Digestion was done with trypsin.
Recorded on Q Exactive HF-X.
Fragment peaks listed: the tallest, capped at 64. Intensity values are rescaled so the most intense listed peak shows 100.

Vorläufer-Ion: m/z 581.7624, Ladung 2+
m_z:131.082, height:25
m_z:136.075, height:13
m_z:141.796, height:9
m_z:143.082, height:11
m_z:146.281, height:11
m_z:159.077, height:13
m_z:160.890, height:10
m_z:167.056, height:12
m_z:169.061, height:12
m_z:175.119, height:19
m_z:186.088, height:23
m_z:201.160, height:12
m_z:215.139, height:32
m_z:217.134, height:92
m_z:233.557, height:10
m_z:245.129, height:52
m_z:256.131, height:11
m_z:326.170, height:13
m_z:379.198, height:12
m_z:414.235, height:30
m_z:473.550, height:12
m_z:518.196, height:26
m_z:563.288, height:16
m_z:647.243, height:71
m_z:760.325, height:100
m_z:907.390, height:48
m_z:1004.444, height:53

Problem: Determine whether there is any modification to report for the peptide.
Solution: Reportable modification: yes; methylthio (MMTS) blocking on C7.

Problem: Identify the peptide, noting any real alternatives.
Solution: SAPFIEC[Methylthio]HGR
Confidence: 98%

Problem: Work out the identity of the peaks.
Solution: {"y6": 760.325, "int. PF-CO": 217.134, "y5": 647.243, "y8": 1004.444, "int. PF": 245.129, "y7": 907.390, "y4": 518.196, "a2": 131.082, "y1": 175.119, "b2": 159.077, "b3": 256.131}

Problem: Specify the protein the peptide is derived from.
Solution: Collagen alpha-1(IV) chain (Col4a1, P02463), residues 1610 to 1619; it is shared, with other genes numbering 1.

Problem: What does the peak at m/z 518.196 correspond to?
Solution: The identity of the m/z 518.196 peak is y4: the last 4 residues (CHGR), charge 1+.

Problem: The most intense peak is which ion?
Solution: At m/z 760.325: y6, corresponding to the last 6 residues (IECHGR), charge 1+.